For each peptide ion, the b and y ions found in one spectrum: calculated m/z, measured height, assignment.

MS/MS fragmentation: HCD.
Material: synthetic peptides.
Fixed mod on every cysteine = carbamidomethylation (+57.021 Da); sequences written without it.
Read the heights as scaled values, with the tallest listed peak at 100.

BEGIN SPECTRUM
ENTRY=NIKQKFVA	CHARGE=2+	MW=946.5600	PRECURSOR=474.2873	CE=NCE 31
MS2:
189.12|49 [y2];228.13|33 [b2];336.19|3 [y3];356.23|16 [b3];360.72|28 [y6(2+)];380.23|42 [b6(2+)];417.27|18 [y7(2+)];429.76|24 [b7(2+)];464.29|24 [y4];484.29|22 [b4]
592.35|23 [y5];612.38|19 [b5];720.44|100 [y6];759.45|27 [b6];833.52|3 [y7]
END SPECTRUM

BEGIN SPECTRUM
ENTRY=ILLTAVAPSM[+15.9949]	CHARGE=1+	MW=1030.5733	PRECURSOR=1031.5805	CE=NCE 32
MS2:
166.05|10 [y1];227.18|11 [b2];253.09|18 [y2];340.26|4 [b3];350.14|100 [y3];421.18|55 [y4];441.31|5 [b4];512.34|16 [b5];520.24|2 [y5];591.28|1 [y6]
611.41|10 [b6];682.45|5 [b7]
END SPECTRUM

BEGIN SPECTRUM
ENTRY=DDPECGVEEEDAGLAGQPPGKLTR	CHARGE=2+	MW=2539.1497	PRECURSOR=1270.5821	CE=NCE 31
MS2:
175.12|5 [y1];276.17|4 [y2];328.11|2 [b3];389.25|6 [y3];457.16|5 [b4];517.35|2 [y4];574.37|3 [y5];617.19|5 [b5];671.42|12 [y6];674.21|7 [b6]
768.47|100 [y7];773.28|15 [b7];896.53|4 [y8];902.32|6 [b8];953.55|22 [y9];962.49|4 [y19(2+)];1024.59|18 [y10];1031.36|4 [b9];1042.51|5 [y20(2+)];1155.56|35 [y22(2+)]
1160.40|3 [b10];1194.70|13 [y12];1213.07|3 [y23(2+)];1265.73|19 [y13];1275.43|1 [b11];1346.47|2 [b12];1380.76|8 [y14];1403.49|2 [b13];1509.80|7 [y15];1638.84|5 [y16]
1767.89|7 [y17];1923.98|1 [y19]
END SPECTRUM

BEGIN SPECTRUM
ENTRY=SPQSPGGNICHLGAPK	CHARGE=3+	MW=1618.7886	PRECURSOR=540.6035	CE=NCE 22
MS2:
185.09|8 [b2];244.17|7 [y2];313.15|8 [b3];400.18|18 [b4];533.78|6 [y10(2+)];562.29|9 [y11(2+)];610.81|100 [y12(2+)];654.33|67 [y13(2+)];688.82|8 [b14(2+)];718.36|30 [y14(2+)]
725.32|6 [b8];782.40|6 [y7]
END SPECTRUM

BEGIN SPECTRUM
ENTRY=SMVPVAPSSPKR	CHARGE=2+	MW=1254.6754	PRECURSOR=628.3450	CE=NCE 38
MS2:
175.12|15 [y1];219.08|61 [b2];318.15|4 [b3];336.20|13 [y6(2+)];371.71|14 [y7(2+)];400.27|5 [y3];415.20|3 [b4];421.25|1 [y8(2+)];469.77|15 [y9(2+)];487.30|3 [y4]
574.33|6 [y5];585.31|1 [b6];671.38|80 [y6];742.42|60 [y7];841.49|19 [y8];938.54|100 [y9];1037.61|4 [y10]
END SPECTRUM

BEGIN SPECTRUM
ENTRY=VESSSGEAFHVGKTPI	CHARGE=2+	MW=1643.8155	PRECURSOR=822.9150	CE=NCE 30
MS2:
132.10|2 [y1];229.15|100 [y2];316.15|10 [b3];330.20|15 [y3];403.18|3 [b4];458.30|2 [y4];515.32|9 [y5];578.31|2 [y11(2+)];614.39|5 [y6];621.83|3 [y12(2+)]
665.34|7 [y13(2+)];676.28|2 [b7];708.84|11 [b14(2+)];747.32|2 [b8];751.45|9 [y7];757.37|3 [b15(2+)];898.51|5 [y8];969.55|6 [y9];1031.44|11 [b10];1130.51|13 [b11]
1155.62|11 [y11];1187.53|4 [b12];1242.65|8 [y12];1315.63|10 [b13];1329.68|12 [y13];1416.68|8 [b14]
END SPECTRUM

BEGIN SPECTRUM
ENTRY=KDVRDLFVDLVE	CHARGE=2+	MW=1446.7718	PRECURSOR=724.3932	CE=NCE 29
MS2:
148.06|10 [y1];244.13|3 [b2];247.13|25 [y2];360.21|2 [y3];437.74|3 [b7(2+)];475.24|3 [y4];487.28|9 [b8(2+)];544.79|89 [b9(2+)];574.31|1 [y5];601.33|100 [b10(2+)]
614.33|3 [b5];650.87|42 [b11(2+)];727.41|5 [b6];874.48|6 [b7];973.55|10 [b8];1088.57|22 [b9];1201.66|20 [b10];1204.66|2 [y10];1300.73|2 [b11]
END SPECTRUM